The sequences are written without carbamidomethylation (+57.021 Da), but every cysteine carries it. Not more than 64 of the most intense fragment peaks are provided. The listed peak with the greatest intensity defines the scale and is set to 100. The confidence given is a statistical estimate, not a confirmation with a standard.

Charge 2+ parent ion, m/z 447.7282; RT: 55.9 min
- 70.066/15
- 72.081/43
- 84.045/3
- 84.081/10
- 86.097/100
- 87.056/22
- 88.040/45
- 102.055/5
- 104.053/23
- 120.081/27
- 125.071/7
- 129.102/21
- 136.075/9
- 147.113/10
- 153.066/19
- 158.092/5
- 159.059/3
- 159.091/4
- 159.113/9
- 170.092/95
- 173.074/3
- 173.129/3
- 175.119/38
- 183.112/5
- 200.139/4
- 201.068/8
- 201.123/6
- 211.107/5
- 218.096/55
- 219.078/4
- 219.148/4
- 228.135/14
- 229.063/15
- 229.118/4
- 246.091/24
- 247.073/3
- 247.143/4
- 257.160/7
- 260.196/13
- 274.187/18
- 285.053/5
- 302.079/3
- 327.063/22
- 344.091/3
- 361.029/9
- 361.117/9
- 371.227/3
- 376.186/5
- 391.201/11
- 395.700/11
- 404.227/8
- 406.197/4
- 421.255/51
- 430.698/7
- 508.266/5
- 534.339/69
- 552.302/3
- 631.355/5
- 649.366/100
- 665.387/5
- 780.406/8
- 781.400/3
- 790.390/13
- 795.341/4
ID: NMDIFVR [high, 99%]
Elemental formula: C39H63N11O11S | Cleavages seen: 6 of 6 | Order taken from the database: none
Annotation: 72.08 (immonium V), 86.10 (immonium L/I), 87.06 (a1), 88.04 (immonium D), 104.05 (immonium M), 120.08 (immonium F), 158.09 (y1-NH3), 175.12 (y1), 201.12 (internal DI-CO), 218.10 (a2), 219.08 (internal MD-CO), 219.15 (internal FV-CO), 229.06 (b2-NH3), 229.12 (internal DI), 246.09 (b2), 247.07 (internal MD), 247.14 (internal FV), 257.16 (y2-NH3), 274.19 (y2), 344.09 (b3-NH3), 361.12 (b3), 376.19 (internal DIF), 404.23 (y3-NH3), 421.26 (y3), 534.34 (y4), 631.36 (y5-H2O), 649.37 (y5), 780.41 (y6)

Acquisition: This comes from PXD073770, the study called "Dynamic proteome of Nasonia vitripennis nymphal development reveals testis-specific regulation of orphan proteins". Sample origin: Nasonia vitripennis. The digestion used trypsin. Spectra were acquired on Q Exactive HF.